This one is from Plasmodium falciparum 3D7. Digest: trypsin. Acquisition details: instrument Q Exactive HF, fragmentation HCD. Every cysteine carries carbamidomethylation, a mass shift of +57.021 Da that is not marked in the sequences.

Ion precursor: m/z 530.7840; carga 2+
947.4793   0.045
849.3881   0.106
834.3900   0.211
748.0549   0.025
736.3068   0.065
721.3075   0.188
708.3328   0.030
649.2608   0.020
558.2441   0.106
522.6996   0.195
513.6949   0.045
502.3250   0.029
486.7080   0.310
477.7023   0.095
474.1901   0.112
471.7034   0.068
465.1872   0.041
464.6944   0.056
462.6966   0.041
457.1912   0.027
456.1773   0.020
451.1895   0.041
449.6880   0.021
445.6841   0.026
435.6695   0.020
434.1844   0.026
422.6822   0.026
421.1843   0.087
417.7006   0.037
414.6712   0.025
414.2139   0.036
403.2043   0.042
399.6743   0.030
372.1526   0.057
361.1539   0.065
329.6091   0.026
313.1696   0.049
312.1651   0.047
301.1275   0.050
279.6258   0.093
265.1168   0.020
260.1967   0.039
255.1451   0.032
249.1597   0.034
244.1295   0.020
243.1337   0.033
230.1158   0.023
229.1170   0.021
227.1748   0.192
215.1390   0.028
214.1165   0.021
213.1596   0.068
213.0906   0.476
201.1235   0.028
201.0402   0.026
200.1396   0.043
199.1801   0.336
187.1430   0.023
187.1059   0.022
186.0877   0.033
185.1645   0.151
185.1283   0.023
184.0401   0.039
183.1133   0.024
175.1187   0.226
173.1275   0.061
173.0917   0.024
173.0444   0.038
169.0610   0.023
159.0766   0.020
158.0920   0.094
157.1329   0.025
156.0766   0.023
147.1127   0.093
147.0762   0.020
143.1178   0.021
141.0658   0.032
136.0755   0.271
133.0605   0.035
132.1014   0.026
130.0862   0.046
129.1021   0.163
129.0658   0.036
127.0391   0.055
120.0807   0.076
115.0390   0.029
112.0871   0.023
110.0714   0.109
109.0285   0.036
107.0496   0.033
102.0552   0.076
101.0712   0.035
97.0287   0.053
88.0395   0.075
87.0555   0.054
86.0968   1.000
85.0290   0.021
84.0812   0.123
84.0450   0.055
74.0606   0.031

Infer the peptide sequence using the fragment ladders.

Precursor record: m/z 530.7840 | charge 2+ | neutral mass 1059.553 Da.

Starting from water plus a proton (19.018), the y series reads from the C-terminus:
y1 175.1187: +156.1009 = R
y3 421.1843: +246.0656 = perhaps D + M (order unknown)
y4 558.2441: +137.0598 = H
y5 721.3075: +163.0634 = Y
y6 834.3900: +113.0825 = L/I
y7 947.4793: +113.0893 = L/I
Step from the last y ion to MH+: 113.08 = L/I

Sequence with mass gaps: LLLYH[gap 246.0656]R. L is written for L/I.

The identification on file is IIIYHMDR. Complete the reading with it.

246.0656 Da is MD, whose residues add up to 246.067.
Total: 1059.554 Da calculated, 1059.553 Da from the precursor.

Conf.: 99%
Assigned peaks: y(1)+ +R (175.1187), y(3)+ +MD (421.1843), y(4)+ +H (558.2441), y(4)++ (279.6258), y(5)+ +Y (721.3075), y(5)++ (361.1539), y(6)+ +I (834.3900), y(6)++ (417.7006), y(7)+ +I (947.4793), b(2)+ +II (227.1748), y(1)-NH3+ (158.0920), a(2)+ (199.1801), int(YH) (301.1275), int(IYH) (414.2139), immonium L/I (86.0968), immonium D (88.0395), immonium H (110.0714), immonium R-NH3 (112.0871), immonium Y (136.0755)